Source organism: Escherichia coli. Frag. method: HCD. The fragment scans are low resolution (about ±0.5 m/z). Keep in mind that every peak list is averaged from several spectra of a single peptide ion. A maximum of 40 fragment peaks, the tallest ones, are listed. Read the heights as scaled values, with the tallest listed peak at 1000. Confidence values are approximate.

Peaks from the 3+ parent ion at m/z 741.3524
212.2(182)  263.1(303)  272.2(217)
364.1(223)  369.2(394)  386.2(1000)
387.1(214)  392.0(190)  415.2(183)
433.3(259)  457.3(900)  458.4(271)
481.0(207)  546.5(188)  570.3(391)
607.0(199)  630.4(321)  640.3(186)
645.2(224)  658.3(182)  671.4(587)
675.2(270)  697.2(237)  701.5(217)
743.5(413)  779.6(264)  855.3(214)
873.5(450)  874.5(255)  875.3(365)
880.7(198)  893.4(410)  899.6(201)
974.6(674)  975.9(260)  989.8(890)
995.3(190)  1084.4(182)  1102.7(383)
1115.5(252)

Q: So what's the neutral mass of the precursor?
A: 2221.035 Da, from (m/z − 1.00728) × 3.

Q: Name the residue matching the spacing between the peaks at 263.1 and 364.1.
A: Spacing 101.0 -> threonine (T), residue mass 101.0.

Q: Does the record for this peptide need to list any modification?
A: Affirmative: oxidation on M1.

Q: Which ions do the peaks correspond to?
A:
| m/z | ion |
|---|---|
| 386.2 | y3 |
| 457.3 | y4 |
| 570.3 | y5 |
| 671.4 | y6 |
| 873.5 | y8 |
| 974.6 | y9 |
| 1102.7 | y10 |
| 263.1 | b2 |
| 364.1 | b3 |
| 893.4 | b8 |
| 675.2 | b12++ |
| 272.2 | y2-NH3 |
| 607.0 | y11-H2O++ |
| 387.1 | y3 M+1 |
| 458.4 | y4 M+1 |
| 874.5 | y8 M+1 |

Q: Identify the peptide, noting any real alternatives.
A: {"M[Oxidation]DTSLAEEVQQTMATLAPNR": "98%"}

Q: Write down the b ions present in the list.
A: b2, b3, b8 and b12.

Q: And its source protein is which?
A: Isochorismate synthase EntC (entC, P0AEJ2), residues 1 to 20.